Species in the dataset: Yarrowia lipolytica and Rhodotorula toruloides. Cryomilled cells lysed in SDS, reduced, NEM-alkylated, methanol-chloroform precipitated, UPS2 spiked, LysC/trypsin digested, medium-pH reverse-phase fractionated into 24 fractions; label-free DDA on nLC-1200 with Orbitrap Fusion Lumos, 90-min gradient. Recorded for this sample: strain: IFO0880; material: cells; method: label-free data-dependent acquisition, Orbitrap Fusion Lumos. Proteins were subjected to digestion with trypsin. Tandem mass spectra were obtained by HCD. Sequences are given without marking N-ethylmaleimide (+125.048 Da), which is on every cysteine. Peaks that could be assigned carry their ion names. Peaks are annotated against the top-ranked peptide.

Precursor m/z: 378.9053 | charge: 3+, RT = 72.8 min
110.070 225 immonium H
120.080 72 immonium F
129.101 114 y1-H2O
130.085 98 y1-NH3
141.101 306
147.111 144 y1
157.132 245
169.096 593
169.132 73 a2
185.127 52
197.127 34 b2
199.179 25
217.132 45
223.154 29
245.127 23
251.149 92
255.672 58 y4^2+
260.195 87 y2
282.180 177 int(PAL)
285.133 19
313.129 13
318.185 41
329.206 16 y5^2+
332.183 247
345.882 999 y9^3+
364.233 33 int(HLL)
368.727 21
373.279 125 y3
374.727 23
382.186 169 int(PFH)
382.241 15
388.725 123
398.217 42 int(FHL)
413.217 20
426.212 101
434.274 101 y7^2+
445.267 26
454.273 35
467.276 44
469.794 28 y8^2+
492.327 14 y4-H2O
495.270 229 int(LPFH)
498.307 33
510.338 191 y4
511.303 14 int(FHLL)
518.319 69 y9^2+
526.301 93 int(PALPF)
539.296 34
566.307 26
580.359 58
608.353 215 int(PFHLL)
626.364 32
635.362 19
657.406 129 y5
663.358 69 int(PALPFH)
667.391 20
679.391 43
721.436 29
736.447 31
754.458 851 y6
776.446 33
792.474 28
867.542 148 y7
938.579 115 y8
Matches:
1. VPALPFHLLK | very strong
Modifications: none; Elemental formula: C57H91N13O11; Theoretical neutral mass: 1133.6961 Da; Precursor mass error: -1.8 ppm; Backbone bonds with an ion: 9 of 9; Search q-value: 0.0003; Measured neutral mass: 1133.694 Da